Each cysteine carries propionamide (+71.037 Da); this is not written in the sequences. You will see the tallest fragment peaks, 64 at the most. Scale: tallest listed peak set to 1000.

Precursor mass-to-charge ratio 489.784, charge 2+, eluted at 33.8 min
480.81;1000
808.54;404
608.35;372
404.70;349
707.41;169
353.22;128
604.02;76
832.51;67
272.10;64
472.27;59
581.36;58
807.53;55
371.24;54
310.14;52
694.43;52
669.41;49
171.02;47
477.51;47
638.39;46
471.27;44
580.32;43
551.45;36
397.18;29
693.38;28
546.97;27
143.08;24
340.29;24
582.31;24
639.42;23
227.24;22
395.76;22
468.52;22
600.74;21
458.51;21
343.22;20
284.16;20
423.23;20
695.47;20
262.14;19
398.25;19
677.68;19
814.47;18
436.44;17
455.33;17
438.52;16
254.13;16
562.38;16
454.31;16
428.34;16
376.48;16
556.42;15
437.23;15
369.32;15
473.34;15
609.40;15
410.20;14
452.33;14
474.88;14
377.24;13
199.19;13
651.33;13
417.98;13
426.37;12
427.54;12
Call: GITVGQIYK
Reliability: high
PTMs: none; Formula: C45H75N11O13; Calculated mass: 977.5546 Da; Intensity explained: 71%; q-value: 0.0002; Measured neutral mass: 977.553 Da
Annotation:
480.81;1000 "precursor-H2O²⁺"
808.54;404 "y7"
608.35;372 "y5"
404.70;349 "y7²⁺"
707.41;169 "y6"
353.22;128 "b4-H2O"
604.02;76 "?"
832.51;67 "b8"
272.10;64 "b3"
472.27;59 "?"
581.36;58 "?"
807.53;55 "?"
371.24;54 "b4"
310.14;52 "y2"
694.43;52 "?"
669.41;49 "b7"
171.02;47 "b2"
477.51;47 "?"
638.39;46 "?"
471.27;44 "?"
580.32;43 "?"
551.45;36 "y4"
397.18;29 "?"
693.38;28 "?"
546.97;27 "?"
143.08;24 "a2"
340.29;24 "?"
582.31;24 "?"
639.42;23 "?"
227.24;22 "?"
395.76;22 "?"
468.52;22 "?"
600.74;21 "?"
458.51;21 "?"
343.22;20 "a4"
284.16;20 "?"
423.23;20 "?"
695.47;20 "?"
262.14;19 "?"
398.25;19 "?"
677.68;19 "?"
814.47;18 "?"
436.44;17 "?"
455.33;17 "?"
438.52;16 "?"
254.13;16 "?"
562.38;16 "?"
454.31;16 "?"
428.34;16 "?"
376.48;16 "?"
556.42;15 "?"
437.23;15 "?"
369.32;15 "?"
473.34;15 "?"
609.40;15 "y5 M+1"
410.20;14 "?"
452.33;14 "?"
474.88;14 "?"
377.24;13 "?"
199.19;13 "?"
651.33;13 "?"
417.98;13 "?"
426.37;12 "?"
427.54;12 "?"

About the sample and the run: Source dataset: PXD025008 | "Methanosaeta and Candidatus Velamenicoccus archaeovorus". Experimental condition: run type: fraction series; organism: Methanosaeta and Candidatus Velamenicoccus archaeovorus (enrichment culture); material: cells; medium: methanogenic medium with limonene as carbon source; extract: 10 000 S pellet (10kS cells); fraction: gel slice 02. The protease here was trypsin. Mass spectrometer LTQ Orbitrap Velos, fragmentation CID. Expect fragment mass errors of up to 0.5 m/z.